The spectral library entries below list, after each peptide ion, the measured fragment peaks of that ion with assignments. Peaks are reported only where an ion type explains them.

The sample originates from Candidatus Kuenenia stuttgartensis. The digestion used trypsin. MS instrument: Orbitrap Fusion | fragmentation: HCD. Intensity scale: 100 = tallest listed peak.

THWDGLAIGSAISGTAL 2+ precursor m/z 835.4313
"173.093","13" = int TA
"203.140","29" = y2
"228.099","22" = int SGT-H2O
"239.115","27" = b2
"246.110","14" = int SGT
"317.147","16" = int SGTA
"425.195","11" = b3
"430.232","24" = y5-H2O
"447.729","20" = b8++
"448.244","11" = y5
"476.240","15" = b9++
"510.751","30" = b10-H2O++
"519.756","14" = b10++
"540.223","13" = b4
"546.270","55" = b11-H2O++
"682.333","16" = a6
"710.329","40" = b6
"763.355","12" = b7-H2O
"781.367","100" = b7
"866.457","11" = a8
"894.451","87" = b8
"951.473","21" = b9
"1020.494","20" = b10-H2O
"1038.505","20" = b10
"1091.531","49" = b11-H2O
"1109.543","72" = b11
"1222.628","47" = b12
Assignment confidence: 0.99

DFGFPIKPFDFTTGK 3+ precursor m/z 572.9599
"120.081","39" = F immonium
"129.103","38" = y1-H2O
"147.114","3" = y1
"186.125","5" = y2-H2O
"204.135","7" = y2
"235.109","100" = a2
"263.104","34" = b2
"302.152","8" = int GFP
"305.183","7" = y3
"320.126","34" = b3
"339.241","12" = int PIK
"360.157","6" = int PFD
"406.232","6" = y4
"456.729","6" = y8++
"520.777","20" = y9++
"553.301","11" = y5
"625.846","28" = y11++
"668.329","6" = y6
"727.891","7" = y13++
"728.392","9" = y13++ 13C
"815.397","6" = y7
"894.440","5" = y8-H2O
"912.451","89" = y8
"1040.546","22" = y9
"1153.639","5" = y10
"1250.684","5" = y11
Assignment confidence: 0.99

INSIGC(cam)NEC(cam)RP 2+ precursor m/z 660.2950
"173.129","8" = int SI-CO
"183.114","5" = int SI-H2O
"200.141","3" = a2
"201.125","2" = int SI
"202.083","5" = int NS
"211.109","7" = b2-NH3
"228.136","21" = b2
"272.173","4" = y2
"297.157","21" = b3-H2O
"298.141","3" = b3-NH3
"315.168","20" = b3
"410.242","2" = b4-H2O
"432.205","8" = y3
"503.218","2" = y8++
"561.249","4" = y4
"675.291","9" = y5
"835.323","13" = y6
"875.317","2" = y7-NH3
"892.345","100" = y7
"1005.429","21" = y8
"1092.461","38" = y9
"1189.480","2" = y10-NH3
"1206.505","9" = y10
Assignment confidence: 0.99